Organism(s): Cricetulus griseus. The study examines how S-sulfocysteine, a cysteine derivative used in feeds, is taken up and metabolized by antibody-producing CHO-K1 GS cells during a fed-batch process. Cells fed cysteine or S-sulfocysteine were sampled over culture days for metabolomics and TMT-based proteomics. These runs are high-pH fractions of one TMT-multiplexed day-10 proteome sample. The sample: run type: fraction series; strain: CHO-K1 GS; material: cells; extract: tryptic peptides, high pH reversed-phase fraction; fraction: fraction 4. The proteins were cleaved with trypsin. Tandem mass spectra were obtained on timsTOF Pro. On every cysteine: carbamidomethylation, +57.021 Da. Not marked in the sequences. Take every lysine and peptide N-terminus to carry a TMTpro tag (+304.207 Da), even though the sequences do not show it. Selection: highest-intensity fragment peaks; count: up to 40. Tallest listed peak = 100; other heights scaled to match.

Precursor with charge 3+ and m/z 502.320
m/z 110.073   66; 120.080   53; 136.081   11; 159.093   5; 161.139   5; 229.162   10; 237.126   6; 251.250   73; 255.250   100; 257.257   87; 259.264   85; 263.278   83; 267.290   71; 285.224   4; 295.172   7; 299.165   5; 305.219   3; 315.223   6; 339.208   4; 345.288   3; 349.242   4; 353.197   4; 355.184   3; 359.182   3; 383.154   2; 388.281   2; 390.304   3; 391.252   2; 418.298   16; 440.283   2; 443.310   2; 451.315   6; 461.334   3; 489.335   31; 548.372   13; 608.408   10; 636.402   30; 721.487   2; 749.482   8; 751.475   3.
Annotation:
451.315: y1 +K
548.372: y2 +P
418.298: b1 +L
489.335: b2 +A
636.402: b3 +F
749.482: b4 +I
390.304: a1
608.408: a3
721.487: a4
110.073: imm H
120.080: imm F
Proposed sequence: LAFIAHPK
Posterior probability: 99%
Elemental formula: C60[13C]14H119N13[15N]4O15 | Calculated mass: 1503.9423 Da | Intensity explained: 28% | Order not shown by the fragments: A5-H6